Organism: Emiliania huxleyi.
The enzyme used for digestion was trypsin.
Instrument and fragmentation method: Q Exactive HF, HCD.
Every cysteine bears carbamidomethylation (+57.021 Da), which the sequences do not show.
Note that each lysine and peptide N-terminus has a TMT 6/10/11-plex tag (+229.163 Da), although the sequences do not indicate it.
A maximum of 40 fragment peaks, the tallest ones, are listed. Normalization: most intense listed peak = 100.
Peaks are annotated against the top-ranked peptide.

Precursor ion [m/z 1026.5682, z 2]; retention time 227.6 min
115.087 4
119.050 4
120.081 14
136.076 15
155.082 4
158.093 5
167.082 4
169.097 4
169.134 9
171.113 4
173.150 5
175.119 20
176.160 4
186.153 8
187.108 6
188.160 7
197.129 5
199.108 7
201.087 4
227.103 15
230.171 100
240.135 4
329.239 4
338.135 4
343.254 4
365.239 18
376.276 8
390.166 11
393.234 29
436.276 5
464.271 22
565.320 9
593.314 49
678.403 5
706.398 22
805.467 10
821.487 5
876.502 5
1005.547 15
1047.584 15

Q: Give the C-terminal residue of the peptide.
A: Arginine, R.

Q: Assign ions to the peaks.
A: 175.119 -> y1 +R; 821.487 -> y7; 1047.584 -> y9 +PE; 393.234 -> b1 +Y; 464.271 -> b2 +A; 593.314 -> b3 +E; 706.398 -> b4 +L; 805.467 -> b5 +V; 876.502 -> b6 +A; 1005.547 -> b7 +E; 158.093 -> y1-NH3; 365.239 -> a1; 436.276 -> a2; 565.320 -> a3; 678.403 -> a4; 169.097 -> internal SV-H2O; 171.113 -> internal VA; 187.108 -> internal SV; 199.108 -> internal EP-CO; 201.087 -> internal AE; 227.103 -> internal EP; 390.166 -> internal PEY; 136.076 -> imm Y; 230.171 -> whole tag

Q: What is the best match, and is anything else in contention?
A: YAELVAEPEYLASVLR (confidence 0.99)

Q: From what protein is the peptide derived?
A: tryptophan--tRNA ligase (EHUX00137_LOCUS33807, A0A7S3T9P2), residues 389 to 404 (not unique: other genes encoding it, 3).